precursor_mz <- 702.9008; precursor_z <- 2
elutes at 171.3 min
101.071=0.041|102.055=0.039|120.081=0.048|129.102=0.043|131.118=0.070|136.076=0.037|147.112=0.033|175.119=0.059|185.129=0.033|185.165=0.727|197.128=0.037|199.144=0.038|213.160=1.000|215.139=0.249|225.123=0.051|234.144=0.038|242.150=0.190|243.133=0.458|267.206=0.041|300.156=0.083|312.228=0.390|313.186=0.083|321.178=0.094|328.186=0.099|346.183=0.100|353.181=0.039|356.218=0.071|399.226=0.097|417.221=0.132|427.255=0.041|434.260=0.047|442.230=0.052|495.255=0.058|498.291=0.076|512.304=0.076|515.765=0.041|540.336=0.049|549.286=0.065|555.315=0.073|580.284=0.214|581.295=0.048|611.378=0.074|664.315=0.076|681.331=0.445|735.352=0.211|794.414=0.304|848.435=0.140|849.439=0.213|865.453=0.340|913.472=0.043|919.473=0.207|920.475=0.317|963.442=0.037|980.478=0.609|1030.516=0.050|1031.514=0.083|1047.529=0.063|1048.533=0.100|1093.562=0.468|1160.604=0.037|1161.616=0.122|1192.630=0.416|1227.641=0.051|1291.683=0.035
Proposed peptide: IVVLDALTYAGNR
Confidence: 0.90
Explained intensity: 63%
Measured neutral mass: 1403.787 Da
Order not shown by the fragments: I1-V2, G11-N12
What each peak is:
101.071=0.041 unknown|102.055=0.039 unknown|120.081=0.048 unknown|129.102=0.043 unknown|131.118=0.070 unknown|136.076=0.037 imm(Y)|147.112=0.033 unknown|175.119=0.059 y1|185.129=0.033 int AL|185.165=0.727 a2|197.128=0.037 int LT-H2O|199.144=0.038 int VV|213.160=1.000 b2|215.139=0.249 int LT|225.123=0.051 unknown|234.144=0.038 unknown|242.150=0.190 unknown|243.133=0.458 unknown|267.206=0.041 unknown|300.156=0.083 int LDA|312.228=0.390 b3|313.186=0.083 unknown|321.178=0.094 unknown|328.186=0.099 int VLD|346.183=0.100 y3|353.181=0.039 unknown|356.218=0.071 unknown|399.226=0.097 int VLDA|417.221=0.132 y4|427.255=0.041 int VVLD|434.260=0.047 unknown|442.230=0.052 unknown|495.255=0.058 unknown|498.291=0.076 unknown|512.304=0.076 unknown|515.765=0.041 unknown|540.336=0.049 b5|549.286=0.065 unknown|555.315=0.073 unknown|580.284=0.214 y5|581.295=0.048 y5 13C|611.378=0.074 b6|664.315=0.076 unknown|681.331=0.445 y6|735.352=0.211 unknown|794.414=0.304 y7|848.435=0.140 unknown|849.439=0.213 unknown|865.453=0.340 y8|913.472=0.043 unknown|919.473=0.207 unknown|920.475=0.317 unknown|963.442=0.037 unknown|980.478=0.609 y9|1030.516=0.050 unknown|1031.514=0.083 unknown|1047.529=0.063 unknown|1048.533=0.100 unknown|1093.562=0.468 y10|1160.604=0.037 unknown|1161.616=0.122 unknown|1192.630=0.416 y11|1227.641=0.051 unknown|1291.683=0.035 unknown

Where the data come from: Sample details: organism: Synechococcus; treatment: cyanophage infection. Cleaved with trypsin. Precursors were fragmented using HCD; instrument: Q Exactive.